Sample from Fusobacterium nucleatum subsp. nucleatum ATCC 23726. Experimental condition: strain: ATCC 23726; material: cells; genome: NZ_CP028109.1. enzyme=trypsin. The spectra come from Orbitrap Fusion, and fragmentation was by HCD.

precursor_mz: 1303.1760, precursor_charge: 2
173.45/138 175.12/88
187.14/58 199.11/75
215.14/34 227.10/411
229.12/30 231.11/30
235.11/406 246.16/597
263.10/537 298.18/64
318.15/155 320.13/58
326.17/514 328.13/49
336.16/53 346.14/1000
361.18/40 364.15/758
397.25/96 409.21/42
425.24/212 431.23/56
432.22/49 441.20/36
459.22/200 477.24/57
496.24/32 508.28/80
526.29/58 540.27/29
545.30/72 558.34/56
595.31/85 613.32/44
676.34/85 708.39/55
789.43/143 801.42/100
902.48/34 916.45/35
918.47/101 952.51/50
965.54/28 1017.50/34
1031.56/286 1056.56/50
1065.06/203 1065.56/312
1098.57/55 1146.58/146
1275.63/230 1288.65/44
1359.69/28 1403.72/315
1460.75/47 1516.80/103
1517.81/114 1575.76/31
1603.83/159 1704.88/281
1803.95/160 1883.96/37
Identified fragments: 175.12 -> y1 +R, 246.16 -> y2 +A, 361.18 -> y3 +D, 432.22 -> y4 +A, 545.30 -> y5 +L, 676.34 -> y6 +M, 789.43 -> y7 +L, 918.47 -> y8 +E, 1031.56 -> y9 +I, 1146.58 -> y10 +D, 1275.63 -> y11 +E, 1403.72 -> y12 +K, 1516.80 -> y13 +I, 1603.83 -> y14 +S, 1704.88 -> y15 +T, 1803.95 -> y16 +V, 902.48 -> y16++, 1065.06 -> y19++ +PEV, 263.10 -> b2 +DF, 364.15 -> b3 +T, 477.24 -> b4 +I, 1056.56 -> y19-NH3++, 346.14 -> b3-H2O, 459.22 -> b4-H2O, 235.11 -> a2, 336.16 -> a3, 187.14 -> int. TI-CO, 199.11 -> int. PE-CO, 215.14 -> int. TI, 227.10 -> int. PE, 229.12 -> int. EV, 326.17 -> int. PEV, 425.24 -> int. PEVV, 526.29 -> int. PEVVT, 613.32 -> int. PEVVTS, 1065.56 -> y19++ 13C, 1517.81 -> y13 13C
Proposed peptide: DFTIPEVVTSIKEDIELMLADAR
Assignment confidence: very high
Modified residues: none
Molecular formula: C115H189N27O39S
Share of listed intensity explained: 84%
Bond coverage: 19 of 22
From protein: Ferritin-like protein (HMPREF0397_0956, D5RCM1)
Protein positions: 85-107
Observed mass: 2604.337 Da
Stretches of unproven order: D1-F2, P5-V7